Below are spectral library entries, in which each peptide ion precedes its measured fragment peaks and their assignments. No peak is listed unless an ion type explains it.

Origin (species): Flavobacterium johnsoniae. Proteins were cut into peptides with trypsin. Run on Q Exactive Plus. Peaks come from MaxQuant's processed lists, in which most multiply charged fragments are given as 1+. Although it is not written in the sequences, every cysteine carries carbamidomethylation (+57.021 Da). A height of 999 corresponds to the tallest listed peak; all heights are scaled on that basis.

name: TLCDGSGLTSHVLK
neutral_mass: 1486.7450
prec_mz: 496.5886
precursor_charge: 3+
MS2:
110.072 (62) "immonium H";
129.102 (171) "y1-18";
130.086 (76) "y1-17";
133.043 (159) "immonium C(cam)";
147.113 (136) "y1";
187.144 (999) "a2";
215.139 (105) "b2";
260.197 (128) "y2";
324.167 (26) "SHV internal";
333.085 (63) "CDG internal";
342.705 (20) "y6^2";
425.211 (38) "y12^3";
471.273 (26) "y9^2";
583.358 (42) "y5";
628.313 (25) "y12-18^2";
684.402 (194) "y6";
797.483 (22) "y7";
854.508 (145) "y8";
941.539 (45) "y9";
998.556 (187) "y10";
1113.577 (23) "y11";
1273.615 (112) "y12"
$$$$
Probability: 99%

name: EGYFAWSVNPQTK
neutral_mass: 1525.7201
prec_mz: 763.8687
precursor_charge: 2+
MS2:
120.081 (595) "immonium F";
129.102 (107) "y1-18";
130.086 (134) "y1-17";
136.076 (999) "immonium Y";
147.112 (162) "y1";
159.091 (216) "immonium W";
169.060 (64) "b2-18";
187.071 (182) "b2";
226.120 (99) "PQ internal";
350.133 (249) "b3";
473.271 (605) "y4";
479.192 (169) "b4-18";
550.232 (108) "b5-18";
587.311 (303) "y5";
773.415 (690) "y7";
959.504 (868) "y8";
1030.526 (539) "y9";
1177.593 (81) "y10"
$$$$
Probability: 99%

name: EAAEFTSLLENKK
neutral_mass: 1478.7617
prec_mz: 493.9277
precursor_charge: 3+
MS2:
120.081 (999) "immonium F";
129.103 (397) "y1-18";
143.081 (130) "AA internal";
147.113 (367) "y1";
173.093 (650) "a2";
183.077 (246) "b2-18";
201.087 (594) "b2";
221.129 (275) "FT-28 internal";
231.113 (233) "FT-18 internal";
249.123 (281) "FT internal";
389.251 (466) "y3";
416.251 (206) "y7^2";
500.283 (164) "y4-18";
501.272 (126) "y4-17";
518.295 (320) "y4";
540.309 (436) "y9^2";
631.375 (541) "y5";
744.460 (445) "y6";
831.496 (779) "y7";
932.535 (564) "y8";
1190.648 (602) "y10-18";
1208.657 (375) "y10"
$$$$
Probability: 99%